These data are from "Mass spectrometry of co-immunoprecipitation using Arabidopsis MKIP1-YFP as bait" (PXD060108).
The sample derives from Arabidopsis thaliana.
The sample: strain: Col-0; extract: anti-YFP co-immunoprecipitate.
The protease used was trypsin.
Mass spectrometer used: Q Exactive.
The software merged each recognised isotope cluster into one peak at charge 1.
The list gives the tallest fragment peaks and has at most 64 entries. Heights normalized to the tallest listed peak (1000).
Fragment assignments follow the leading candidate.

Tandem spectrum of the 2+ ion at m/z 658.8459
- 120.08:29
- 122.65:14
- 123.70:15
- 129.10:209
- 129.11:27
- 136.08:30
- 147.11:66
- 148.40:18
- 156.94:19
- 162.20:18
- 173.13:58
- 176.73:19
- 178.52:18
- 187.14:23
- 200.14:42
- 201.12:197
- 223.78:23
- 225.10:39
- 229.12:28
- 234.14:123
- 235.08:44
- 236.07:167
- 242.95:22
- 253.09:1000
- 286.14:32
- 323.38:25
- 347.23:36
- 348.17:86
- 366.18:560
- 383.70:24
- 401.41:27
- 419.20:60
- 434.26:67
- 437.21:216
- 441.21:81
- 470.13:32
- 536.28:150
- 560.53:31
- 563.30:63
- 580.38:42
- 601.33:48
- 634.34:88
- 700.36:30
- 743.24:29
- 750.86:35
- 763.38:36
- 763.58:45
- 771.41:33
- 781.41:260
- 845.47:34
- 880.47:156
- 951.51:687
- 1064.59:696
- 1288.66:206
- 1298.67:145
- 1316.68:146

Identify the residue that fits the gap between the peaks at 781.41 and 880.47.
gap=99.06; residue=valine (V); residue mass=99.07

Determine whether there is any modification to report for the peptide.
The answer is no.

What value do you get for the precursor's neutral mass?
Neutral mass: 1315.677 Da; formula: (m/z − 1.00728) × 2.

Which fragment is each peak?
147.11 (y1 +K) | 234.14 (y2 +S) | 347.23 (y3 +L) | 434.26 (y4 +S) | 563.30 (y5 +E) | 634.34 (y6 +A) | 781.41 (y7 +F) | 880.47 (y8 +V) | 951.51 (y9 +A) | 1064.59 (y10 +L) | 601.33 (y11(2+) +H) | 253.09 (b2 +DH) | 366.18 (b3 +L) | 437.21 (b4 +A) | 536.28 (b5 +V) | 129.10 (y1-H2O) | 235.08 (b2-H2O) | 348.17 (b3-H2O) | 419.20 (b4-H2O) | 225.10 (a2) | 1316.68 (prec) | 173.13 (internal-SL-CO) | 201.12 (internal-SL) | 120.08 (imm. F)

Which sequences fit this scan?
DHLAVFAESLSK
Assignment confidence: confident, 99%